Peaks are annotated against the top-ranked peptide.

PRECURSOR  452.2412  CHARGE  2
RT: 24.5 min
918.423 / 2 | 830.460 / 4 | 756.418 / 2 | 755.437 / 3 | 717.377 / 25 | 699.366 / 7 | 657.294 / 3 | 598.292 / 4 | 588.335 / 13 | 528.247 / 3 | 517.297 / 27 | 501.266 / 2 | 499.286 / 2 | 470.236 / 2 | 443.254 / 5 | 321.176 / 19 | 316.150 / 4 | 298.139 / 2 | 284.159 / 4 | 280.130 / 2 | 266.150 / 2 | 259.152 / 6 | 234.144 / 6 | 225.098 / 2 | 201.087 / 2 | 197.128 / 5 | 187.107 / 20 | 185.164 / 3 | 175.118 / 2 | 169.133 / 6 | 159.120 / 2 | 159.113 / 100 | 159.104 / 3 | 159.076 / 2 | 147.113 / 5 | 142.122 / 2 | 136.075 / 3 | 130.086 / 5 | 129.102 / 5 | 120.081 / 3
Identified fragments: 129.102 is y1-H2O; 130.086 is y1-NH3; 147.113 is y1; 159.113 is a2; 169.133 is internal-PV-CO; 187.107 is b2; 197.128 is internal-PV; 201.087 is internal-EA; 234.144 is y2; 259.152 is y5²⁺; 266.150 is internal-PVS-H2O; 284.159 is internal-PVS; 298.139 is b3-H2O; 316.150 is b3; 321.176 is y3; 499.286 is y5-H2O; 517.297 is y5; 588.335 is y6; 699.366 is y7-H2O; 717.377 is y7
Candidate: SVEAPVSSK
Confidence: near certain
PTMs: none | Elemental formula: C38H66N10O15 | Calculated monoisotopic mass: 902.4709 Da | Precursor error: -3.4 ppm | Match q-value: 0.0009 | Source protein: Uncharacterized protein (AXG93_3556s1030, A0A176WJB8) | Species: Marchantia polymorpha | Order not fixed by the main ion series: S1-V2, P5-V6

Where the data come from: organism=Marchantia polymorpha. Digestion of the proteins employed trypsin. The measurements used Orbitrap Exploris 480 as the mass spectrometer and HCD for fragmentation.